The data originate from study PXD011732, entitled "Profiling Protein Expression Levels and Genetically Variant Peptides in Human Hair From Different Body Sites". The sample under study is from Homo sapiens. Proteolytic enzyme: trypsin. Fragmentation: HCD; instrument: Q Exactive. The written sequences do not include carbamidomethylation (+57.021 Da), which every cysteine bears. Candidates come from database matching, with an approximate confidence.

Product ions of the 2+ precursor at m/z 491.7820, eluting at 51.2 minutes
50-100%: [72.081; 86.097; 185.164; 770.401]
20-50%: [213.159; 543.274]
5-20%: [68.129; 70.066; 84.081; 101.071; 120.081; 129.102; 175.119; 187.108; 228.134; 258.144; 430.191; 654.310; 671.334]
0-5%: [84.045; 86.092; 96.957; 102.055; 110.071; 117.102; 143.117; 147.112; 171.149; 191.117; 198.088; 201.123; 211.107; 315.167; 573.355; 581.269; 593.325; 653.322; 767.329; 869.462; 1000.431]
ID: LVVQIDN(-17.03)AK 65%; or anything else 35%
Neutral mass: 981.549 Da
Explained peaks:
86.097  imm L/I
185.164  a2+
72.081  imm V
770.401  y7+
213.159  b2+
543.274  y5+
654.310  y6-NH3+
430.191  y4+
671.334  y6+
228.134  internal VQ
129.102  y1-H2O+
84.081  imm K-NH3
101.071  imm Q
869.462  y8+
653.322  y6-H2O+
147.112  y1+
201.123  y2-NH3+
84.045  imm Q-NH3
315.167  y3+